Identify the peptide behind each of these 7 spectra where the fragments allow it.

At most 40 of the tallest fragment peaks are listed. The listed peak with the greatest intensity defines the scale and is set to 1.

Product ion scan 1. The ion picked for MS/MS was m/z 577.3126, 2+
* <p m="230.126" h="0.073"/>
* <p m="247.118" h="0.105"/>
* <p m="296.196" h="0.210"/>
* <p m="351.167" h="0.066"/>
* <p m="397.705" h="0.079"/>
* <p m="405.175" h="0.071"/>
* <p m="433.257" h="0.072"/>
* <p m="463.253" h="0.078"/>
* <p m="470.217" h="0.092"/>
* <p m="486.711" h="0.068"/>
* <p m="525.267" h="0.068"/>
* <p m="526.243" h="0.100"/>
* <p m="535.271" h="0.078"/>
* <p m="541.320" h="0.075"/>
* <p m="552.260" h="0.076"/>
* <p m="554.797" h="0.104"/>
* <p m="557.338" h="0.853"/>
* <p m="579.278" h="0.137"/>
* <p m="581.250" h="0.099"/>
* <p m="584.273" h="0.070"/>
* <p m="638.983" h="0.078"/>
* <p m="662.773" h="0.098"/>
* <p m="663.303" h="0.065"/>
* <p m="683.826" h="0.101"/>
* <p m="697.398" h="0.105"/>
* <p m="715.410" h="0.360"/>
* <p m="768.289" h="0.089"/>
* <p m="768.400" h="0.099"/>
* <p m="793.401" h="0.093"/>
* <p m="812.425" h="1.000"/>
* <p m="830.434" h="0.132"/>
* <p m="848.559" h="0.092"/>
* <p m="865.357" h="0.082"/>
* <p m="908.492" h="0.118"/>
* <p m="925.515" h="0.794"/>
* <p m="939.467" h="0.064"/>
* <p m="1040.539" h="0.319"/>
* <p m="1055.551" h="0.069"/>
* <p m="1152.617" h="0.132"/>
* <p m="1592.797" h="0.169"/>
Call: LDID[Dehydrated]SAPITAR, 85%
Modifications: dehydration on D4; Error: -2.8 ppm; Explained intensity: 59%; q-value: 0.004; Protein: Pyruvate kinase PKM (Pkm, P52480); Taxon: Mus musculus; Precursor neutral mass: 1152.611 Da
Annotated peaks: y(5) (557.338) | y(7) (715.410) | y(8) (812.425) | y(9) (925.515) | y(9)²⁺ (463.253) | y(10) (1040.539) | b(5) (526.243) | y(7)-H2O (697.398) | y(8)-H2O²⁺ (397.705) | y(9)-NH3 (908.492) | b(6)-H2O (579.278)

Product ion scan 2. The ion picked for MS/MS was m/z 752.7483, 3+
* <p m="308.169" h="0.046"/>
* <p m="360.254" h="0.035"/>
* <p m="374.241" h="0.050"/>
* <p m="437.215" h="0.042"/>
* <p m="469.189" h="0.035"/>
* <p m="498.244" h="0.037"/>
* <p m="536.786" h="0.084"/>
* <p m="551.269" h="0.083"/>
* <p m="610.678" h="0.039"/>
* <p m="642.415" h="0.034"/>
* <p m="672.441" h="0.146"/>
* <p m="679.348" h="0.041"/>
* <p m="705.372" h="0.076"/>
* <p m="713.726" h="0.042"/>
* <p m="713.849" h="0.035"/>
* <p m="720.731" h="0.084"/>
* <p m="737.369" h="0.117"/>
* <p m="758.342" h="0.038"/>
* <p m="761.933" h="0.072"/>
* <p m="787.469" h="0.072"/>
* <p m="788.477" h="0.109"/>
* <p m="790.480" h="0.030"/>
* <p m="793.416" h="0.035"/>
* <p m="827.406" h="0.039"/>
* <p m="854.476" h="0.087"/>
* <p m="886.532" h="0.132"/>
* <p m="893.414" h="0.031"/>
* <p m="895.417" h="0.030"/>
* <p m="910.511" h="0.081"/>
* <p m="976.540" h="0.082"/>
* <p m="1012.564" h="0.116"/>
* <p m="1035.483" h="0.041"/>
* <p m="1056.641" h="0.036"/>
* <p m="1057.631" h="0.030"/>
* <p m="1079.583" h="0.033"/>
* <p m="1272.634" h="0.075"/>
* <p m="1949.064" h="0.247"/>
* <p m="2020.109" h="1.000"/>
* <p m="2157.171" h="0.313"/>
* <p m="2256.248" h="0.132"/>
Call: VHAELADVLTEAVVDSILAIR and a sodium ion in place of a proton (+21.982 Da), position not fixed by the fragments, 40%
Precursor neutral mass: 2255.223 Da
Annotated peaks: y(6) (672.441) | y(7) (787.469) | y(8) (886.532) | y(10) (1056.641) | y(17)²⁺ (910.511) | y(18) (1949.064) | y(19) (2020.109) | y(20) (2157.171) | b(3) (308.169) | b(4) (437.215) | b(7) (758.342) | b(16)-H2O²⁺ (827.406)

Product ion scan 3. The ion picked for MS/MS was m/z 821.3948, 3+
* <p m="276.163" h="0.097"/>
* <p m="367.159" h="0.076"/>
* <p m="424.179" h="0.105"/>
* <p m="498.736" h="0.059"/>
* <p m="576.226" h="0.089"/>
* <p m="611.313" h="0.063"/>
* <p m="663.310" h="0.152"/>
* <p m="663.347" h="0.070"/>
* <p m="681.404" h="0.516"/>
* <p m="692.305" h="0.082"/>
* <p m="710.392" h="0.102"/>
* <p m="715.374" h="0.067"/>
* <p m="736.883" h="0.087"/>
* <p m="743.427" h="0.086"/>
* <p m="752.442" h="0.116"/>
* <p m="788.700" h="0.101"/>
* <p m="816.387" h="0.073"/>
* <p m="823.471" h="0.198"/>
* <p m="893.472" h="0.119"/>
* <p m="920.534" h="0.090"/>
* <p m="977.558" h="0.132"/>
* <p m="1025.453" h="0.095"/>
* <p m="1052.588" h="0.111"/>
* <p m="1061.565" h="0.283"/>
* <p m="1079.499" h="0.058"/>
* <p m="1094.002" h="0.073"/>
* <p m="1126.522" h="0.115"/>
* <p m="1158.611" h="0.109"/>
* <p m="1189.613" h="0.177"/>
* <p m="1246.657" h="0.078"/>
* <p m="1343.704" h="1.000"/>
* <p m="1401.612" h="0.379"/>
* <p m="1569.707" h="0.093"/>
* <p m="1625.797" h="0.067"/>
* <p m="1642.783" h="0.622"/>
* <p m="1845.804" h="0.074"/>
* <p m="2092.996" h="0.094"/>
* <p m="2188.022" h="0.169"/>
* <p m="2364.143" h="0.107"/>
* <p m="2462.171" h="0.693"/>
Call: VSGQGLHEGHTFEPAEFIIDTR with a sodium ion in place of a proton (+21.982 Da) (unlocalised), 35%
Precursor neutral mass: 2461.163 Da
Annotated peaks: y(2) (276.163) | y(7) (893.472) | y(9) (1061.565) | b(13) (1401.612) | b(15) (1569.707) | b(17) (1845.804) | b(20)²⁺ (1094.002) | b(13)-H2O²⁺ (692.305) | precursor (2462.171)

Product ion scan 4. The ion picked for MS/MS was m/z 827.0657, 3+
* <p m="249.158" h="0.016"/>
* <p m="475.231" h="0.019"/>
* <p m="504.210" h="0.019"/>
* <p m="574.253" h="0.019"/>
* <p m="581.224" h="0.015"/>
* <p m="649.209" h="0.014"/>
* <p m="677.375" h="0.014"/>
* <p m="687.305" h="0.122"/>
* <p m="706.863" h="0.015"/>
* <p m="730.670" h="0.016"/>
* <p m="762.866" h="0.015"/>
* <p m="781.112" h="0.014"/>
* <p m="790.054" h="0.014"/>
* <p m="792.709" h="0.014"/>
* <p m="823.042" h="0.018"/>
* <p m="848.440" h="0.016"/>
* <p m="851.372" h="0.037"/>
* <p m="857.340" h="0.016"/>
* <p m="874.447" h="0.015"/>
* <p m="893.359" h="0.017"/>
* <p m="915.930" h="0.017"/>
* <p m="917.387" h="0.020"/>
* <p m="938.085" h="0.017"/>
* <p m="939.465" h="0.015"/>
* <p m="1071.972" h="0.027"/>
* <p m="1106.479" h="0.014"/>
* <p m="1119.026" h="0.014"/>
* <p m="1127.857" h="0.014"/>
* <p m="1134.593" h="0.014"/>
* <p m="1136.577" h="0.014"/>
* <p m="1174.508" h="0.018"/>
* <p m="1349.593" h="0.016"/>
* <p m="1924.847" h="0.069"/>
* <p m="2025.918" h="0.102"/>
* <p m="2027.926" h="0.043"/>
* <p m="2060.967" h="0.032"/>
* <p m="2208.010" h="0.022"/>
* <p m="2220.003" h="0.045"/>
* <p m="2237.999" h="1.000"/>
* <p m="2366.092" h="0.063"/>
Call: no peptide assigned
Precursor neutral mass: 2478.175 Da

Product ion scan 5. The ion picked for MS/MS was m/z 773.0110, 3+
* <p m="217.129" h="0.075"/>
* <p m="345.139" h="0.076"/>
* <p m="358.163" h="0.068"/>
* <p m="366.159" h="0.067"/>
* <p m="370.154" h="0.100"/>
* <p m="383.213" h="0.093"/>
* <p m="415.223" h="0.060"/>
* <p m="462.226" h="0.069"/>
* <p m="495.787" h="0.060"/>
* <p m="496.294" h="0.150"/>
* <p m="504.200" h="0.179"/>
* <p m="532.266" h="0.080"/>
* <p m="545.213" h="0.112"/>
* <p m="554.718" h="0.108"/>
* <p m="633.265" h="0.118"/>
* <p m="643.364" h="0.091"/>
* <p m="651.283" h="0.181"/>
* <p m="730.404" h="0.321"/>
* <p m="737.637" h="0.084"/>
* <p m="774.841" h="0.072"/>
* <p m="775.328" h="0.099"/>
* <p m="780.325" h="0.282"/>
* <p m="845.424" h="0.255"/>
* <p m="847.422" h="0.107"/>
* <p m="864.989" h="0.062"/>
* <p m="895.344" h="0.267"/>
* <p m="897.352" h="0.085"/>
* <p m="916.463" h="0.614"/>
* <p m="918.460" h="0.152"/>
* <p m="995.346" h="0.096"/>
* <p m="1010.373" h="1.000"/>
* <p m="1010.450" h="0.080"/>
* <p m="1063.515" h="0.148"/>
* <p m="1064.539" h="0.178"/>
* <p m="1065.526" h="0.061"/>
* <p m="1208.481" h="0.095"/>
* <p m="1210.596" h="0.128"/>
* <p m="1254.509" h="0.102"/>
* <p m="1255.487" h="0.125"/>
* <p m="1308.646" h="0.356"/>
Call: M[Oxidation]LS[Dehydrated]SSFEDDPFFADSFLAHR, 25%; else M[Oxidation]LSS[Dehydrated]SFEDDPFFADSFLAHR, 25%; else M[Oxidation]LSSS[Dehydrated]FEDDPFFADSFLAHR, 25%
Precursor neutral mass: 2316.011 Da
Annotated peaks, assuming the first: y(3) (383.213) | y(4) (496.294) | y(5) (643.364) | y(6) (730.404) | y(7) (845.424) | y(8) (916.463) | y(9) (1063.515) | y(9)²⁺ (532.266) | y(10) (1210.596) | b(6) (651.283) | b(7) (780.325) | b(8) (895.344) | b(9) (1010.373) | b(11) (1254.509) | b(6)-H2O (633.265)

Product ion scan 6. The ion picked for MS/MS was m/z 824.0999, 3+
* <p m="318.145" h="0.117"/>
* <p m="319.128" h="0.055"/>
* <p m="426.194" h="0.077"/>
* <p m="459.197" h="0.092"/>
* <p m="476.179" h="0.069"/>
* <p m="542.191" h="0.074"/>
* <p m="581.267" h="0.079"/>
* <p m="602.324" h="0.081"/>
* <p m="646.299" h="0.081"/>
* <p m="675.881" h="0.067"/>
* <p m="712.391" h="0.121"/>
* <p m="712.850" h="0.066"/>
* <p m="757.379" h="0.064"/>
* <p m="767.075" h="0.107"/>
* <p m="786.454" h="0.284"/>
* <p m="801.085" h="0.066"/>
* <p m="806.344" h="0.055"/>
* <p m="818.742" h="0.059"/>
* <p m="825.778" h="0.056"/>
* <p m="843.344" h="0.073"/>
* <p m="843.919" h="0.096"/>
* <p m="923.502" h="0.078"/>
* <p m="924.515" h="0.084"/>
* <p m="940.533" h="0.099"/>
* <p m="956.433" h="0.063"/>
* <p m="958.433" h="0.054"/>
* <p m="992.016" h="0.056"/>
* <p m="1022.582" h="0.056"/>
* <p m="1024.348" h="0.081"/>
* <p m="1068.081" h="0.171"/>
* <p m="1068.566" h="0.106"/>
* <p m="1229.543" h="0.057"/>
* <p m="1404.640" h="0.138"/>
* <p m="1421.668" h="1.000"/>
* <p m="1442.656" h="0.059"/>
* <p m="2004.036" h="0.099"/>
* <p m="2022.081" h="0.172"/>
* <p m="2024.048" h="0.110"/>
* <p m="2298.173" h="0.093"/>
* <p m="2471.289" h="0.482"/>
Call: ATYLNSFSHVGTGIVHAINN[Deamidated]VVR, 75%; else ATYLNSFSHVGTGIVHAIN[Deamidated]NVVR, 10%
Protein: Collagen alpha-2(VI) chain (Col6a2, Q02788); Taxon: Mus musculus; Precursor neutral mass: 2469.278 Da
Annotated peaks, assuming the first: y(5) (602.324) | y(7) (786.454) | y(8) (923.502) | y(9) (1022.582) | y(13)²⁺ (675.881) | y(19) (2022.081) | y(20)²⁺ (1068.081) | y(20)³⁺ (712.391) | b(19)²⁺ (992.016) | y(19)-H2O (2004.036) | b(3)-H2O (318.145)

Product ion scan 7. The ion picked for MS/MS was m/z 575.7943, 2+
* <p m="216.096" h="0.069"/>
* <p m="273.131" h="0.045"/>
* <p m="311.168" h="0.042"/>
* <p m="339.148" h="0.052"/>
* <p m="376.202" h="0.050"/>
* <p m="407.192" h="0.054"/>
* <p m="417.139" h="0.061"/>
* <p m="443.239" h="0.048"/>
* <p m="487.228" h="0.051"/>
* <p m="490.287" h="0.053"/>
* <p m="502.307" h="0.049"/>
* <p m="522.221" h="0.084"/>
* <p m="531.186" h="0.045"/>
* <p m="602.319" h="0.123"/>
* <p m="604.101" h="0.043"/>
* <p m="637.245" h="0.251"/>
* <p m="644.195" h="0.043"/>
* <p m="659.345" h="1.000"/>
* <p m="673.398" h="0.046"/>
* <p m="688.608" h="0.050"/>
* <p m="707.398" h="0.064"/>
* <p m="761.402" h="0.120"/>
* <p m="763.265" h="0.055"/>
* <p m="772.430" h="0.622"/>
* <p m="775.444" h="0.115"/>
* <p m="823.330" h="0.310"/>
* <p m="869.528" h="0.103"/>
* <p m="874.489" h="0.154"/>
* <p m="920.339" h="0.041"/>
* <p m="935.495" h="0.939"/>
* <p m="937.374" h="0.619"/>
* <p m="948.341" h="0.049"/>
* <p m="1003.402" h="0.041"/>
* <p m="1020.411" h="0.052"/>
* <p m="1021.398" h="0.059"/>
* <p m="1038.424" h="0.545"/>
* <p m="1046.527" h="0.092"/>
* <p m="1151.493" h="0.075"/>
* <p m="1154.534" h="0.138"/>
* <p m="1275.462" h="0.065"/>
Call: SQYLGNIAER, 85%
Modifications: none; Error: -3.3 ppm; Explained intensity: 44%; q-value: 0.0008; Protein: Collagen alpha-5(VI) chain (Col6a5, A6H584); Taxon: Mus musculus; Precursor neutral mass: 1149.574 Da
Annotated peaks: y(5) (602.319) | y(6) (659.345) | y(7) (772.430) | y(8) (935.495) | b(2) (216.096) | y(9)-NH3 (1046.527)

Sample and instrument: Sample source (organism): Mus musculus. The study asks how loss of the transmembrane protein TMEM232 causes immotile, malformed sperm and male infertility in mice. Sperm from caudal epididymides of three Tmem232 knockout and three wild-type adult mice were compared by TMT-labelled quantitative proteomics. Digested with trypsin. Spectra from timsTOF Pro. The software merged each recognised isotope cluster into one peak at charge 1.